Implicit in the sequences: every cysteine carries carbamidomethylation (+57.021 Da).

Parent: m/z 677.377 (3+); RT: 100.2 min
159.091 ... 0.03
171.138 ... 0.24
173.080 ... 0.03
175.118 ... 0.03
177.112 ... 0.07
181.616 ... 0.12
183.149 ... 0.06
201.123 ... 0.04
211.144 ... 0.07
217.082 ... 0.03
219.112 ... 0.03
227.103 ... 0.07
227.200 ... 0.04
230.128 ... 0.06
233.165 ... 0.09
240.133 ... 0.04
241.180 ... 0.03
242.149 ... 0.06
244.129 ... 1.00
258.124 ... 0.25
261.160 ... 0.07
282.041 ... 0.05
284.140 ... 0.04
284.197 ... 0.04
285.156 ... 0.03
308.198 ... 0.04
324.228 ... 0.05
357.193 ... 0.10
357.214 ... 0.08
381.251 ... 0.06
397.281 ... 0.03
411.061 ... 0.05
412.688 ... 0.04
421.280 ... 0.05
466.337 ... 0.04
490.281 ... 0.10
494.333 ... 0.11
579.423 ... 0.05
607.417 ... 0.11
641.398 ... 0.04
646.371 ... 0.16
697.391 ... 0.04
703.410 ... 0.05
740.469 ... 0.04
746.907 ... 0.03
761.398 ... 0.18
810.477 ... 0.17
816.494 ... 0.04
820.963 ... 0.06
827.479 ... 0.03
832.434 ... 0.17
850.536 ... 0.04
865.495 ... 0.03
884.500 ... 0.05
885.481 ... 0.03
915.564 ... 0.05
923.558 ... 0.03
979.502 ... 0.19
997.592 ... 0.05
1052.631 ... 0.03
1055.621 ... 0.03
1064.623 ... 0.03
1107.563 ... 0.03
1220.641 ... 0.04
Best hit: FLEPPLILQFADGVAMLR
Match confidence: very high
Next best: -
Mods: none; Molecular formula: C96H152N22O24S; Calculated monoisotopic mass: 2029.1071 Da; Share of listed intensity explained: 29%; Cleavages seen: 11 of 17; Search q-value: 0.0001; Taxon: Drosophila melanogaster
Marked peaks:
159.091 ... 0.03 n/a
171.138 ... 0.24 n/a
173.080 ... 0.03 n/a
175.118 ... 0.03 y1
177.112 ... 0.07 n/a
181.616 ... 0.12 n/a
183.149 ... 0.06 n/a
201.123 ... 0.04 n/a
211.144 ... 0.07 n/a
217.082 ... 0.03 n/a
219.112 ... 0.03 n/a
227.103 ... 0.07 n/a
227.200 ... 0.04 n/a
230.128 ... 0.06 n/a
233.165 ... 0.09 a2
240.133 ... 0.04 n/a
241.180 ... 0.03 n/a
242.149 ... 0.06 n/a
244.129 ... 1.00 n/a
258.124 ... 0.25 n/a
261.160 ... 0.07 b2
282.041 ... 0.05 n/a
284.140 ... 0.04 n/a
284.197 ... 0.04 n/a
285.156 ... 0.03 n/a
308.198 ... 0.04 int. PPL
324.228 ... 0.05 int. PLI
357.193 ... 0.10 n/a
357.214 ... 0.08 n/a
381.251 ... 0.06 n/a
397.281 ... 0.03 n/a
411.061 ... 0.05 n/a
412.688 ... 0.04 n/a
421.280 ... 0.05 int. PPLI
466.337 ... 0.04 n/a
490.281 ... 0.10 y4
494.333 ... 0.11 n/a
579.423 ... 0.05 n/a
607.417 ... 0.11 n/a
641.398 ... 0.04 n/a
646.371 ... 0.16 y6
697.391 ... 0.04 b6
703.410 ... 0.05 n/a
740.469 ... 0.04 n/a
746.907 ... 0.03 n/a
761.398 ... 0.18 y7
810.477 ... 0.17 b7
816.494 ... 0.04 n/a
820.963 ... 0.06 y15^2
827.479 ... 0.03 n/a
832.434 ... 0.17 y8
850.536 ... 0.04 n/a
865.495 ... 0.03 n/a
884.500 ... 0.05 n/a
885.481 ... 0.03 y16^2
915.564 ... 0.05 n/a
923.558 ... 0.03 b8
979.502 ... 0.19 y9
997.592 ... 0.05 n/a
1052.631 ... 0.03 n/a
1055.621 ... 0.03 n/a
1064.623 ... 0.03 n/a
1107.563 ... 0.03 y10
1220.641 ... 0.04 y11

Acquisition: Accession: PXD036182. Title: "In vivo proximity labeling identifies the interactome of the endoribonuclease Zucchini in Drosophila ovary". Sampled organism(s): Drosophila melanogaster. Recorded for this sample: material: ovary; genotype: transgenic Zucchini-TurboID; treatment: bait: Zucchini-TurboID; extract: streptavidin-enriched biotinylated peptides. The proteins were cleaved with trypsin. Instrument and fragmentation method: Orbitrap Eclipse, HCD.